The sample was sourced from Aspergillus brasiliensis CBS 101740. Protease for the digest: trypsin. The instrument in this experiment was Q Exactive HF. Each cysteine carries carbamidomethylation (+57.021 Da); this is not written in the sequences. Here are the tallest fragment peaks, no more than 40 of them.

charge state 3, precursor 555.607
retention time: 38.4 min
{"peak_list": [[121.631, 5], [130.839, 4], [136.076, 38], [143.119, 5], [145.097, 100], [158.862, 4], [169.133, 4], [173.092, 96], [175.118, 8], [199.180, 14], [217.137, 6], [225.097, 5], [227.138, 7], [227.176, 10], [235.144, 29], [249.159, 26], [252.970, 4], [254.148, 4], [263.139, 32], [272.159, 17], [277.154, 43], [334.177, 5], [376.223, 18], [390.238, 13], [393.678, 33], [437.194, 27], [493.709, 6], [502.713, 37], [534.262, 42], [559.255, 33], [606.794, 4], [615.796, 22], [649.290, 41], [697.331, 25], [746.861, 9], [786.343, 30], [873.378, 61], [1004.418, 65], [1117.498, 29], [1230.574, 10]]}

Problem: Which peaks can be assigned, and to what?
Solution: {"immonium Y": 136.076, "a2": 145.097, "b2": 173.092, "y1": 175.118, "int LI-CO": 199.180, "int SH": 225.097, "int LI": 227.176, "int VY-CO": 235.144, "int YL-CO": 249.159, "b3-H2O": 254.148, "int VY": 263.139, "b3": 272.159, "int YL": 277.154, "int AVY": 334.177, "int VYL": 376.223, "int YLI": 390.238, "y7^2": 393.678, "y8^2": 437.194, "y9-H2O^2": 493.709, "y9^2": 502.713, "y5": 534.262, "y10^2": 559.255, "y11-H2O^2": 606.794, "y11^2": 615.796, "y6": 649.290, "y12^2": 697.331, "y13^2": 746.861, "y7": 786.343, "y8": 873.378, "y9": 1004.418, "y10": 1117.498, "y11": 1230.574}

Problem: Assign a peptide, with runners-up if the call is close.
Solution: {"TAVYLIMSHDSSQGR": "firm"}

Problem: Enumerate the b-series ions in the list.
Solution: b2 and b3.

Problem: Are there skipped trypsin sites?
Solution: Missed sites: 0.

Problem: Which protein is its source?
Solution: Cholesterol oxidase (ASPBRDRAFT_204420, A0A1L9URA2), residues 532 to 546.

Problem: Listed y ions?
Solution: y1, y5, y6, y7, y8, y9, y10, y11, y12 and y13.